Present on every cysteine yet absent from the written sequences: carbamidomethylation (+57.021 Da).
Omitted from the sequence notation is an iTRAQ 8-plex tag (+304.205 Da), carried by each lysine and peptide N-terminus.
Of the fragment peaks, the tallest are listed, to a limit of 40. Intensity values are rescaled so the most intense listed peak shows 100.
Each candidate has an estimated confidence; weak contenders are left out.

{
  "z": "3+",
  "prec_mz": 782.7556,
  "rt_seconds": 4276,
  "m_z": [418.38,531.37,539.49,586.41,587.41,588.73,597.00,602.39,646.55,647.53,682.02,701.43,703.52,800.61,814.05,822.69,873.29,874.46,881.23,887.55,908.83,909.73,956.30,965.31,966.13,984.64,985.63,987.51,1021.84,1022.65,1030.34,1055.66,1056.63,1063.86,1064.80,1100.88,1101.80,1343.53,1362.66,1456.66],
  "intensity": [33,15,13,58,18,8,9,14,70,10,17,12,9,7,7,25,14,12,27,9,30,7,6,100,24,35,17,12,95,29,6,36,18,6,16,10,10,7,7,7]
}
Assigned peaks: y(5) at 586.41; y(6) +D at 701.43; y(8) +SV at 887.55; y(9) +P at 984.64; y(10) +A at 1055.66; y(15)(2+) at 822.69; y(16)(2+) +T at 873.29; y(17)(2+) +A at 908.83; y(18)(2+) +L at 965.31; b(1) +I at 418.38; b(2) +L at 531.37; b(3) +A at 602.39; b(4) +T at 703.52; b(9)(2+) at 646.55; b(10) +A at 1362.66; b(10)(2+) at 682.02; b(14)(2+) at 881.23; b(17)(2+) +IAN at 1030.34; y(5) 13C at 587.41; y(9) 13C at 985.63; y(10) 13C at 1056.63
Peptide call: ILATPPQEDAPSVDIANIR + a sodium ion in place of a proton (+21.982 Da) (site open) [90%]
Protein: Transketolase (Tkt, P50137)

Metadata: Sample origin: Rattus rattus. Recorded for this sample: material: INS-1E insulinoma cells; strain: INS-1E. The sample was digested using trypsin. Instrument used: LTQ Orbitrap Velos. Fragmentation used: CID. Low-resolution MS/MS; allow 0.5 m/z on fragment masses.